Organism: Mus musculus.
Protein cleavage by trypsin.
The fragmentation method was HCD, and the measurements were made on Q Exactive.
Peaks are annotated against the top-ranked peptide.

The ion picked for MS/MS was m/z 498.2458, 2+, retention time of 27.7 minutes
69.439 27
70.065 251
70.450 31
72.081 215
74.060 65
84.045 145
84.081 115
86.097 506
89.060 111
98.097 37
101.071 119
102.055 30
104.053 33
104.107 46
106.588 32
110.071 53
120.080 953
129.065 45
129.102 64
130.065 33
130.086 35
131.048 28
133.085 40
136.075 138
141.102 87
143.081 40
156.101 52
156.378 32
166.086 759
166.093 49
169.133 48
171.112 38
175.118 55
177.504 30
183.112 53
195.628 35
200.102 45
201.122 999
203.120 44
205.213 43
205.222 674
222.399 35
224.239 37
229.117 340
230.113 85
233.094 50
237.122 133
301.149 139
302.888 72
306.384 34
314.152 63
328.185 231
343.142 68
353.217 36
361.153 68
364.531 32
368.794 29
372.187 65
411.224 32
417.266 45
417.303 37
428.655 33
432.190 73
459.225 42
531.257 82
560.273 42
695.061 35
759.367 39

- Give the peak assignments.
  166.086: y1 +F, 237.122: y2 +A, 229.117: b2 +DI, 328.185: b3 +V, 459.225: b4 +M, 560.273: b5 +T, 759.367: b7 +QA, 201.122: a2, 143.081: internal-AA, 200.102: internal-QA, 230.113: internal-TQ, 233.094: internal-MT, 301.149: internal-TQA, 343.142: internal-MTQ-H2O, 361.153: internal-MTQ, 372.187: internal-TQAA, 432.190: internal-MTQA, 72.081: imm V, 74.060: imm T, 84.045: imm Q-NH3, 86.097: imm L/I, 101.071: imm Q, 104.053: imm M, 120.080: imm F

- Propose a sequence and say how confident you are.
  DIVMTQAAF [0.98]

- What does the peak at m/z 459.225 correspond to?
  m/z: 459.225 | Ion: b4 | Description: the first 4 residues (DIVM), charge 1+

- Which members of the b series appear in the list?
  b2, b3, b4, b5 and b7.